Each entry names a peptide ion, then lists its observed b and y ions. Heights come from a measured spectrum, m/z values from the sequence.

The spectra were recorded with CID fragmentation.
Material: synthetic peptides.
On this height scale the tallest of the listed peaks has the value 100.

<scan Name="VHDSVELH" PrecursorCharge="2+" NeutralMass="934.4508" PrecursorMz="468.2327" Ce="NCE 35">
<peak_list>
<Peak x="156.077" abundance="20" assignment="y1"/>
<Peak x="220.100" abundance="20" assignment="b4 2+"/>
<Peak x="237.135" abundance="60" assignment="b2"/>
<Peak x="269.161" abundance="24" assignment="y2"/>
<Peak x="334.156" abundance="2" assignment="b6 2+"/>
<Peak x="352.162" abundance="13" assignment="b3"/>
<Peak x="398.203" abundance="4" assignment="y3"/>
<Peak x="418.698" abundance="100" assignment="y7 2+"/>
<Peak x="439.194" abundance="3" assignment="b4"/>
<Peak x="497.272" abundance="3" assignment="y4"/>
<Peak x="538.262" abundance="4" assignment="b5"/>
<Peak x="584.304" abundance="18" assignment="y5"/>
<Peak x="667.305" abundance="23" assignment="b6"/>
<Peak x="699.331" abundance="95" assignment="y6"/>
<Peak x="780.389" abundance="24" assignment="b7"/>
<Peak x="836.390" abundance="1" assignment="y7"/>
</peak_list>
</scan>

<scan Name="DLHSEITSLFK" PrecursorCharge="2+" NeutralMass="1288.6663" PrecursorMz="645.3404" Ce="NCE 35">
<peak_list>
<Peak x="294.181" abundance="5" assignment="y2"/>
<Peak x="348.172" abundance="9" assignment="b6 2+"/>
<Peak x="366.177" abundance="15" assignment="b3"/>
<Peak x="407.265" abundance="2" assignment="y3"/>
<Peak x="453.209" abundance="4" assignment="b4"/>
<Peak x="494.297" abundance="5" assignment="y4"/>
<Peak x="531.285" abundance="100" assignment="y9 2+"/>
<Peak x="582.252" abundance="5" assignment="b5"/>
<Peak x="587.827" abundance="26" assignment="y10 2+"/>
<Peak x="595.345" abundance="8" assignment="y5"/>
<Peak x="695.336" abundance="5" assignment="b6"/>
<Peak x="708.429" abundance="10" assignment="y6"/>
<Peak x="796.384" abundance="3" assignment="b7"/>
<Peak x="837.472" abundance="13" assignment="y7"/>
<Peak x="883.416" abundance="1" assignment="b8"/>
<Peak x="924.504" abundance="52" assignment="y8"/>
<Peak x="996.500" abundance="2" assignment="b9"/>
<Peak x="1061.563" abundance="4" assignment="y9"/>
<Peak x="1143.568" abundance="4" assignment="b10"/>
</peak_list>
</scan>

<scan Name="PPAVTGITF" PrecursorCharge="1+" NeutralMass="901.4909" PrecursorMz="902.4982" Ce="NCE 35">
<peak_list>
<Peak x="266.150" abundance="5" assignment="b3"/>
<Peak x="267.134" abundance="2" assignment="y2"/>
<Peak x="365.218" abundance="38" assignment="b4"/>
<Peak x="380.218" abundance="2" assignment="y3"/>
<Peak x="466.266" abundance="14" assignment="b5"/>
<Peak x="523.287" abundance="23" assignment="b6"/>
<Peak x="538.287" abundance="6" assignment="y5"/>
<Peak x="636.372" abundance="100" assignment="b7"/>
<Peak x="637.356" abundance="9" assignment="y6"/>
<Peak x="737.419" abundance="52" assignment="b8"/>
<Peak x="805.445" abundance="16" assignment="y8"/>
</peak_list>
</scan>

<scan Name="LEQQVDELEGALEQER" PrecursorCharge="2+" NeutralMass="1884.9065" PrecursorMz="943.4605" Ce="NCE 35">
<peak_list>
<Peak x="304.162" abundance="4" assignment="y2"/>
<Peak x="371.193" abundance="9" assignment="b3"/>
<Peak x="432.220" abundance="23" assignment="y3"/>
<Peak x="466.228" abundance="9" assignment="y8 2+"/>
<Peak x="499.251" abundance="11" assignment="b4"/>
<Peak x="561.263" abundance="45" assignment="y4"/>
<Peak x="587.291" abundance="6" assignment="y10 2+"/>
<Peak x="598.320" abundance="26" assignment="b5"/>
<Peak x="644.804" abundance="9" assignment="y11 2+"/>
<Peak x="674.347" abundance="66" assignment="y5"/>
<Peak x="694.339" abundance="6" assignment="y12 2+"/>
<Peak x="713.346" abundance="17" assignment="b6"/>
<Peak x="745.384" abundance="19" assignment="y6"/>
<Peak x="758.368" abundance="9" assignment="y13 2+"/>
<Peak x="802.405" abundance="100" assignment="y7"/>
<Peak x="822.397" abundance="28" assignment="y14 2+"/>
<Peak x="842.389" abundance="38" assignment="b7"/>
<Peak x="886.919" abundance="28" assignment="y15 2+"/>
<Peak x="931.448" abundance="57" assignment="y8"/>
<Peak x="955.473" abundance="17" assignment="b8"/>
<Peak x="1044.532" abundance="43" assignment="y9"/>
<Peak x="1084.516" abundance="45" assignment="b9"/>
<Peak x="1141.537" abundance="13" assignment="b10"/>
<Peak x="1173.575" abundance="28" assignment="y10"/>
<Peak x="1212.574" abundance="38" assignment="b11"/>
<Peak x="1288.602" abundance="77" assignment="y11"/>
<Peak x="1325.658" abundance="30" assignment="b12"/>
<Peak x="1387.670" abundance="32" assignment="y12"/>
<Peak x="1454.701" abundance="26" assignment="b13"/>
<Peak x="1515.729" abundance="11" assignment="y13"/>
<Peak x="1582.760" abundance="6" assignment="b14"/>
<Peak x="1711.802" abundance="11" assignment="b15"/>
</peak_list>
</scan>

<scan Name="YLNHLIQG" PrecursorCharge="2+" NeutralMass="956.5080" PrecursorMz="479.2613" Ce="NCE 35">
<peak_list>
<Peak x="204.098" abundance="15" assignment="y2"/>
<Peak x="277.155" abundance="3" assignment="b2"/>
<Peak x="317.182" abundance="2" assignment="y3"/>
<Peak x="377.716" abundance="6" assignment="b6 2+"/>
<Peak x="441.745" abundance="100" assignment="b7 2+"/>
<Peak x="528.257" abundance="1" assignment="b4"/>
<Peak x="641.341" abundance="6" assignment="b5"/>
<Peak x="681.368" abundance="5" assignment="y6"/>
<Peak x="754.425" abundance="46" assignment="b6"/>
</peak_list>
</scan>